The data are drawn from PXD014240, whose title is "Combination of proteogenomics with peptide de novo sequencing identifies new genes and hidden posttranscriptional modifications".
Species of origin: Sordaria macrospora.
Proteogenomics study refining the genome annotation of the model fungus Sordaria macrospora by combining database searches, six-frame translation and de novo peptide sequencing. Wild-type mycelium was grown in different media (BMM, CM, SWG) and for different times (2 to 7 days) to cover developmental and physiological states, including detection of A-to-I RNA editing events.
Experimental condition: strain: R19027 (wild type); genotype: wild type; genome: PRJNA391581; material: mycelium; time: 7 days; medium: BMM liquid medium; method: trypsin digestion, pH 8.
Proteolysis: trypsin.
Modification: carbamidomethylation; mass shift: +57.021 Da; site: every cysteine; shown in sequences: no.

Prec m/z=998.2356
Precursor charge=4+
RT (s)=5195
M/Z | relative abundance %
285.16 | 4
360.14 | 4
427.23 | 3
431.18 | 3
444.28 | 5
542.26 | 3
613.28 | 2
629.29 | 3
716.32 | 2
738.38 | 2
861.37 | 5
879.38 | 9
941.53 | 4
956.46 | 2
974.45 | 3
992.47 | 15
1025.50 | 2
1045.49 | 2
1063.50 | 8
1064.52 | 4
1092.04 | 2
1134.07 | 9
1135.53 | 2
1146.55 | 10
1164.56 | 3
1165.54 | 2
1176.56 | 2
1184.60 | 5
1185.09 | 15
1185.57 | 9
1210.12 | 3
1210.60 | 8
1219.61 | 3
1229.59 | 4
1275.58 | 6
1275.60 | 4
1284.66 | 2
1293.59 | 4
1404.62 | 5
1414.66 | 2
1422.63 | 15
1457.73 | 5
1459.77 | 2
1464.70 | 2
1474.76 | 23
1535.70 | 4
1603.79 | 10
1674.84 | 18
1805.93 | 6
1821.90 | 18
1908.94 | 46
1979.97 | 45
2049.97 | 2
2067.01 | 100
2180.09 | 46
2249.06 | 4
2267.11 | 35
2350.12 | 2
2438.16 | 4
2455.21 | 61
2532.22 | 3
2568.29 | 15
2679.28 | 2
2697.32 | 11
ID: VGQAADSSYIATEELSTSLSASFAEPMRENAQFAGVVR (99%)
Modifications: none; Molecular formula: C171H269N47O61S; Share of listed intensity explained: 86%; Protein match: PX domain-containing protein (SMACR_00076, A0A8S8ZIT5); Position in protein: 365-402
Annotated peaks: 285.16 [b3], 360.14 [int. TEE], 427.23 [b5], 431.18 [int. ATEE], 542.26 [b6], 629.29 [b7], 716.32 [b8], 861.37 [b9-H2O], 879.38 [b9], 974.45 [b10-H2O], 992.47 [b10], 1025.50 [y19-NH3^2], 1045.49 [b11-H2O], 1063.50 [b11], 1134.07 [y21^2], 1146.55 [b12-H2O], 1164.56 [b12], 1184.60 [y22^2], 1219.61 [y23-NH3^2], 1275.58 [b13-H2O], 1284.66 [y24^2], 1293.59 [b13], 1404.62 [b14-H2O], 1422.63 [b14], 1457.73 [y13-NH3], 1474.76 [y13], 1535.70 [b15], 1603.79 [y14], 1674.84 [y15], 1821.90 [y16], 1908.94 [y17], 1979.97 [y18], 2049.97 [y19-NH3], 2067.01 [y19], 2180.09 [y20], 2267.11 [y21], 2350.12 [y22-H2O], 2438.16 [y23-NH3], 2455.21 [y23], 2568.29 [y24], 2679.28 [y25-H2O], 2697.32 [y25]